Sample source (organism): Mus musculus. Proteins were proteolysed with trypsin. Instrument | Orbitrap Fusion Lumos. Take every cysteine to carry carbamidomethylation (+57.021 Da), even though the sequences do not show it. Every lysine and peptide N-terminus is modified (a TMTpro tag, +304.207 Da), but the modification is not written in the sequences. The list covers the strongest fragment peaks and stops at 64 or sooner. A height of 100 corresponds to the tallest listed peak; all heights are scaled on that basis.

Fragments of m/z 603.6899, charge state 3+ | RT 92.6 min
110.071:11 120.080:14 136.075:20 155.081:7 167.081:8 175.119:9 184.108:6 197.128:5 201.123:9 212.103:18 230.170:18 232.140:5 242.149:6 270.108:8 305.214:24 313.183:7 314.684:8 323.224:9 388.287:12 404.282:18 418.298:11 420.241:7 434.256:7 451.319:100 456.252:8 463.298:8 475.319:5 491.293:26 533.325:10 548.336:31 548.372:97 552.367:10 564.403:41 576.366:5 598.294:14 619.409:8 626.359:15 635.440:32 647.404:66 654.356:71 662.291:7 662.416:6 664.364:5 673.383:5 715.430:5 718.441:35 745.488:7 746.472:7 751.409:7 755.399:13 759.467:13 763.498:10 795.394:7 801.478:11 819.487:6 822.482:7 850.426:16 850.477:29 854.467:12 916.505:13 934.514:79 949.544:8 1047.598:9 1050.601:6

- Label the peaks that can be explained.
  136.075 → imm(Y)
305.214 → whole tag
451.319 → y(1)
463.298 → a(1)
491.293 → b(1)
548.372 → y(2)
626.359 → a(2)
654.356 → b(2)
662.416 → y(3)
751.409 → b(3)
759.467 → y(4)
822.482 → a(4)
850.477 → b(4)
949.544 → b(5)
1050.601 → b(6)

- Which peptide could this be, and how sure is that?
  - WYPVVTPNPK (confidence 0.99)

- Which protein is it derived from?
  Disabled homolog 2-interacting protein (Dab2ip, Q3UHC7), residues 310 to 319.

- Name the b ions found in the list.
  b1, b2, b3, b4, b5 and b6.